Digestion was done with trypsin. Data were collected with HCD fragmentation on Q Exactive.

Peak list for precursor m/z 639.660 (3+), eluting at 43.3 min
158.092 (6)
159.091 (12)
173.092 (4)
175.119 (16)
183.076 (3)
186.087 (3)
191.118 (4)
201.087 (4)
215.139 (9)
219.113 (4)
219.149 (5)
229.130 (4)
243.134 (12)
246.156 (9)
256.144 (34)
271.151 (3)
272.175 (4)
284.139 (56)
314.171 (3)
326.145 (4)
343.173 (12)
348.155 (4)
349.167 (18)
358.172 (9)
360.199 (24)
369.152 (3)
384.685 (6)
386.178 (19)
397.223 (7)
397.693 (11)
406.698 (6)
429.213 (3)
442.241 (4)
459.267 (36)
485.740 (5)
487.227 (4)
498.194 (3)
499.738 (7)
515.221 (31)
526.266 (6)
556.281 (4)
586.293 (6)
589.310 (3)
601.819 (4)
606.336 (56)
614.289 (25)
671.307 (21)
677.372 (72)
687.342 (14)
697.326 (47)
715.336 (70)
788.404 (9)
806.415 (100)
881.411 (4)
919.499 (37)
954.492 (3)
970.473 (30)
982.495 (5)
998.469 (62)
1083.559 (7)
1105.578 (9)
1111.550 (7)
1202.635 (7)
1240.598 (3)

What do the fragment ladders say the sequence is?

Precursor neutral mass is 1915.958 Da (m/z 639.660, charge state 3+).

y ions: C-terminus first, starting mass water plus a proton (19.018):
y1 175.119: +156.101 = R
y2 246.156: +71.037 = A
y3 360.199: +114.043 = N
y4 459.267: +99.068 = V
y5 606.336: +147.069 = F
y6 677.372: +71.036 = A
y7 806.415: +129.043 = E
y8 919.499: +113.084 = L/I
y9 1105.578: +186.079 = W
y10 1202.635: +97.057 = P
Between the last y ion and the whole peptide (MH+): 714.33 = a gap, left open

b-ion ladder, read starting at the N-terminus, from a single proton (1.007):
b2 271.151: +270.144 = a gap that may be N + R (this step gives no order)
b3 386.178: +115.027 = D
b4 515.221: +129.043 = E
b5 614.289: +99.068 = V
b6 715.336: +101.047 = T
b8 998.469: +283.133 = a gap that may be P + W (this step gives no order)
b9 1111.550: +113.081 = L/I
b10 1240.598: +129.048 = E

So far the sequence reads (270.144 Da)DEVTPWLEAFVNAR, with masses in place of the unread parts. I and L are not distinguished.

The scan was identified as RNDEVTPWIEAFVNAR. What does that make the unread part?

RN weighs 270.144, for the gap of 270.144.
Its calculated mass is 1915.954 Da, and the precursor gives 1915.958.

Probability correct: 99%
Annotation: 158.092 = y1-NH3, 159.091 = W immonium, 173.092 = int. EA-CO, 175.119 = y1, 183.076 = int. EA-H2O, 186.087 = int. NA, 191.118 = int. AF-CO, 201.087 = int. EA, 215.139 = int. IE-CO, 219.113 = int. AF, 229.130 = y2-NH3, 243.134 = int. IE, 246.156 = y2, 256.144 = int. PW-CO, 271.151 = b2, 284.139 = int. PW, 314.171 = int. IEA, 343.173 = y3-NH3, 348.155 = int. EAF, 349.167 = b6-H2O++, 358.172 = b6++, 360.199 = y3, 369.152 = b3-NH3, 386.178 = b3, 397.223 = int. PWI, 397.693 = b7-H2O++, 406.698 = b7++, 429.213 = int. WIE, 442.241 = y4-NH3, 459.267 = y4, 487.227 = a4, 498.194 = b4-NH3, 499.738 = b8++, 515.221 = b4, 526.266 = int. PWIE, 556.281 = b9++, 586.293 = a5, 589.310 = y5-NH3, 601.819 = y10++, 606.336 = y5, 614.289 = b5, 677.372 = y6, 687.342 = a6, 697.326 = b6-H2O, 715.336 = b6, 788.404 = y7-H2O, 806.415 = y7, 919.499 = y8, 970.473 = a8, 998.469 = b8, 1083.559 = a9, 1105.578 = y9, 1111.550 = b9, 1202.635 = y10, 1240.598 = b10